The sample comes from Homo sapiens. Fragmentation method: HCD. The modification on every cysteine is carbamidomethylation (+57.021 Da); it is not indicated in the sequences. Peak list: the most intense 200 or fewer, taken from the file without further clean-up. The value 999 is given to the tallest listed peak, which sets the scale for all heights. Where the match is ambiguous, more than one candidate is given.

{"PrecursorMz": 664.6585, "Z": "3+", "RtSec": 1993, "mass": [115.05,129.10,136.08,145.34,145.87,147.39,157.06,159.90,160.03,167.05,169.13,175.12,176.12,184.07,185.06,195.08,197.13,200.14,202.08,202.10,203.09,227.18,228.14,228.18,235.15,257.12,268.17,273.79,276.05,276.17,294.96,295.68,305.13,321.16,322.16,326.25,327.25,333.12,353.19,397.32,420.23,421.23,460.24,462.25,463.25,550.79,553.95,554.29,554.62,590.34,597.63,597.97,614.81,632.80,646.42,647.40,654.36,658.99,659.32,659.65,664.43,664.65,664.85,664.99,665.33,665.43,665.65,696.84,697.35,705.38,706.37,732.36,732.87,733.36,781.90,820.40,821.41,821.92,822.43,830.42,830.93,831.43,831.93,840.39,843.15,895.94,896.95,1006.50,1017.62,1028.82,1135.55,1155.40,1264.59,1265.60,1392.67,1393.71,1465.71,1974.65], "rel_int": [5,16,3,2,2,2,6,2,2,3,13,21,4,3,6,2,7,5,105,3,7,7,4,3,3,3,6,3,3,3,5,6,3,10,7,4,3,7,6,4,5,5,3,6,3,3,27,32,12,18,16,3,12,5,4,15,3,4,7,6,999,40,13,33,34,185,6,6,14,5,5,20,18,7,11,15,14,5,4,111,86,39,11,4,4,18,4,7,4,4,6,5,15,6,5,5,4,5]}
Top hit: SNMPVAKEESVDDKWTR
Conf.: 99%
Chemical formula: C84H134N24O30S; Theoretical neutral mass: 1990.9418 Da; Intensity explained: 33%; Source protein: Glutamyl aminopeptidase (ENPEP, Q07075); Organism: Homo sapiens; Neutral mass: 1990.954 Da
Fragment ions: 175.12 y1, 276.17 y2, 462.25 y3, 590.34 y4, 295.68 y4^2, 705.38 y5, 353.19 y5^2, 820.40 y6, 460.24 y7^2, 1006.50 y8, 1135.55 y9, 1264.59 y10, 632.80 y10^2, 1392.67 y11, 696.84 y11^2, 732.36 y12^2, 781.90 y13^2, 830.42 y14^2, 553.95 y14^3, 895.94 y15^2, 597.63 y15^3, 202.08 b2, 333.12 b3, 184.07 b2-H2O, 185.06 b2-NH3, 840.39 b8-NH3, 305.13 a3, 658.99 precursor-NH3^3, 169.13 int. PV-CO, 197.13 int. PV, 200.14 int. AK, 268.17 int. PVA, 176.12 y1 M+1, 203.09 b2 M+1, 463.25 y3 M+1, 554.29 y14^3 M+1, 554.62 y14^3 M+2, 597.97 y15^3 M+1, 659.32 precursor-NH3^3 M+1, 732.87 y12^2 M+1, 733.36 y12^2 M+2, 821.41 y6 M+1, 830.93 y14^2 M+1, 831.43 y14^2 M+2, 831.93 y14^2 M+3, 1265.60 y10 M+1